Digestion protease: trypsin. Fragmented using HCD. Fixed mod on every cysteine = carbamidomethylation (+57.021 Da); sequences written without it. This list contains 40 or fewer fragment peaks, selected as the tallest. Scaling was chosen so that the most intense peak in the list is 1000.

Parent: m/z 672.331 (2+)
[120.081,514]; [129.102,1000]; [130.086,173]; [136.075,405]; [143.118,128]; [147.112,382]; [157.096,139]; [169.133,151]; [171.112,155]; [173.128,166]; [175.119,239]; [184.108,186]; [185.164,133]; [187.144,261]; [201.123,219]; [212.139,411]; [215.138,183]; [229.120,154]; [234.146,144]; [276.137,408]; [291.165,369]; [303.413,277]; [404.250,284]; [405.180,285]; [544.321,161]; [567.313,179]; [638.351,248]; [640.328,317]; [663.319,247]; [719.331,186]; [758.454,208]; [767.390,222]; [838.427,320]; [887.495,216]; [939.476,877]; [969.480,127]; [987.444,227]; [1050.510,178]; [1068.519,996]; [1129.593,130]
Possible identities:
1. M[Oxidation]KETAEAYLGSK	secure, 99%
Chemical formula: C57H94N14O21S | Theoretical neutral mass: 1342.6439 Da | Intensity explained: 67% | Bond coverage: 10 of 11 | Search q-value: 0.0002 | Measured neutral mass: 1342.647 Da | Stretches of unproven order: M1-K2
Annotation: y1-H2O at 129.10, y10 at 1068.52, y9 at 939.48, b2-CH4SO at 212.14, b2 at 276.14, immonium Y at 136.08, y1 at 147.11, y3 at 291.17, y8 at 838.43, precursor-CH4SO++ at 640.33, b3 at 405.18, y4 at 404.25, y6 at 638.35, precursor-H2O++ at 663.32, y7 at 767.39, y5 at 567.31, y10-H2O at 1050.51, y1-NH3 at 130.09, internal-LG at 171.11, y2 at 234.15, internal-LG-CO at 143.12